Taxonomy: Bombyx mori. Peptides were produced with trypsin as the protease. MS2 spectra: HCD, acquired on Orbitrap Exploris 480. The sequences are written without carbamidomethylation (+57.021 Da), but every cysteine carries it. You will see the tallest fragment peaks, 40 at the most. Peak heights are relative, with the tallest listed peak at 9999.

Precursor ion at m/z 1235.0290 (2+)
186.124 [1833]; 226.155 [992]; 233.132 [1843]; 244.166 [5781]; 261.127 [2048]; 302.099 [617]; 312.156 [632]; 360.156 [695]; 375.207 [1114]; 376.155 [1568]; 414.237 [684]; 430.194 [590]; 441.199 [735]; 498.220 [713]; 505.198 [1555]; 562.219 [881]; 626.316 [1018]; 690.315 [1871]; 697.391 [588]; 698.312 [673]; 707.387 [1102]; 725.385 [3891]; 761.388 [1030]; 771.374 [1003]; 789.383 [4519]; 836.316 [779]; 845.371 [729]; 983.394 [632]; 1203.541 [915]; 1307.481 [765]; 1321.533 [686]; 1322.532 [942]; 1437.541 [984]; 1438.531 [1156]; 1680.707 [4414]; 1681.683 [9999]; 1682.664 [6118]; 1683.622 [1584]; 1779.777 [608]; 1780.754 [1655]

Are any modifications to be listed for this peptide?
Yes (oxidation on M1).

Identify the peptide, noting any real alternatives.
M(+15.99)LDEGKVPFDMSEEFCYMPK, 99%

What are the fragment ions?
244.17 y2; 375.21 y3; 845.37 y6; 1321.53 y10; 261.13 b2; 376.16 b3; 505.20 b4; 562.22 b5; 690.32 b6; 789.38 b7; 226.16 y2-H2O; 312.16 b3-CH4SO; 441.20 b4-CH4SO; 498.22 b5-CH4SO; 626.32 b6-CH4SO; 725.39 b7-CH4SO; 771.37 b7-H2O; 233.13 a2; 761.39 a7; 186.12 internal GK; 302.10 internal DEG; 360.16 internal PFD; 414.24 internal EGKV; 430.19 internal DEGK; 1322.53 y10 M+1

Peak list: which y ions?
y2, y3, y6 and y10.